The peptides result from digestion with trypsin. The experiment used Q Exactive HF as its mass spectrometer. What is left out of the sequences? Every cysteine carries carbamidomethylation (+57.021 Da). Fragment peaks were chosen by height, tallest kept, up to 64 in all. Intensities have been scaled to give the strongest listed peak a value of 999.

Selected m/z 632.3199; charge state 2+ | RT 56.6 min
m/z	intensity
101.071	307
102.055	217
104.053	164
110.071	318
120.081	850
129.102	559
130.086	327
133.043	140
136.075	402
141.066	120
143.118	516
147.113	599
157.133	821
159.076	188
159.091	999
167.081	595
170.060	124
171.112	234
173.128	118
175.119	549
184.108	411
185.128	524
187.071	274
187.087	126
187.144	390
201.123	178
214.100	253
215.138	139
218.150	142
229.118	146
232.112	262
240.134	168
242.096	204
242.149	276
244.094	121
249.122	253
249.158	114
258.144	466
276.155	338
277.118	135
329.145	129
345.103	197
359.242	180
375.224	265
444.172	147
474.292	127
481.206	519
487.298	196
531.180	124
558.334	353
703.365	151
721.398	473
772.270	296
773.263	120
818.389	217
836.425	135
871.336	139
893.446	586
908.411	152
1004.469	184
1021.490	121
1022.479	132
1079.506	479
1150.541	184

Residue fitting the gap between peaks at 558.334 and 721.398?
It works out to 163.064, which fits tyrosine (Y) (residue mass 163.063).

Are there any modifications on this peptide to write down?
The answer is no.

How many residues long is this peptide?
A total of 12 residues.

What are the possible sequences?
#1 LAGEGDYAQALR | 0.99

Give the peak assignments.
175.12 (y1 +R) | 359.24 (y3 +AL) | 487.30 (y4 +Q) | 558.33 (y5 +A) | 721.40 (y6 +Y) | 836.43 (y7 +D) | 893.45 (y8 +G) | 1022.48 (y9 +E) | 1079.51 (y10 +G) | 1150.54 (y11 +A) | 185.13 (b2 +LA) | 242.15 (b3 +G) | 1004.47 (y9-H2O) | 157.13 (a2) | 244.09 (int. GEG) | 101.07 (immonium Q) | 102.06 (immonium E) | 136.08 (immonium Y)
Apparently also in the isolation window: QMWDNDVVEK/2 at m/z 632.29, with 147.11 (y1) | 276.16 (y2) | 375.22 (y3) | 474.29 (y4) | 703.37 (y6) | 818.39 (y7)